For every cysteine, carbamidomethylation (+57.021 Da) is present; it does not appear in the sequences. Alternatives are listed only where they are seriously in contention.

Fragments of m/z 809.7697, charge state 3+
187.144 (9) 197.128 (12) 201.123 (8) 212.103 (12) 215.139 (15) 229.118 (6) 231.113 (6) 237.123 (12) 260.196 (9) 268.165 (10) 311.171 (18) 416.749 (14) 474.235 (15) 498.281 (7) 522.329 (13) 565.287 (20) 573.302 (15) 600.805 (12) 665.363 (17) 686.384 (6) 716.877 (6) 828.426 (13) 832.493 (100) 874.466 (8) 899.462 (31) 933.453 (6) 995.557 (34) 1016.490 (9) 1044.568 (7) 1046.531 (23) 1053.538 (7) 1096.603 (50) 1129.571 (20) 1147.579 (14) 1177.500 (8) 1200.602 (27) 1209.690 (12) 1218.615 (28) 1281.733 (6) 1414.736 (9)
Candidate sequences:
1. ITVDHVYAFTAITYPNVYVLK	99%
Molecular formula: C117H175N25O31; Theoretical neutral mass: 2426.2886 Da; Backbone bonds with an ion: 12 of 20; Protein's organism: Aquifex aeolicus; Measured neutral mass: 2426.287 Da; Order not fixed by the main ion series: I1-T2, V3-V6, P15-V17, Y18-V19, L20-K21
Peak identities: {"a2": 187.144, "b2-18": 197.128, "TV internal": 201.123, "PN internal": 212.103, "b2": 215.139, "y2": 260.196, "PNV internal": 311.171, "y7^2": 416.749, "YPNV internal": 474.235, "y8^2": 498.281, "y4": 522.329, "b10-18^2": 565.287, "PNVYV internal": 573.302, "b11-18^2": 600.805, "b6": 665.363, "PNVYVL internal": 686.384, "b13^2": 716.877, "b7": 828.426, "y7": 832.493, "b8": 899.462, "y8": 995.557, "b9": 1046.531, "y9": 1096.603, "b10-18": 1129.571, "b10": 1147.579, "b11-18": 1200.602, "y10": 1209.690, "b11": 1218.615, "b13-18": 1414.736}

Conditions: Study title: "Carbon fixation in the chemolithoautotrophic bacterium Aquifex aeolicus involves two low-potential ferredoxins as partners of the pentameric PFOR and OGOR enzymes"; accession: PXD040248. The biological material was derived from Aquifex aeolicus. Recorded for this sample: strain: VF5; material: cells; medium: SME mineral medium with thiosulfate under H2/CO2; time: late exponential phase; extract: total protein extract (5% SDS), S-Trap digestion. Protein digestion was performed with trypsin. MS2 spectra: HCD, acquired on Q Exactive.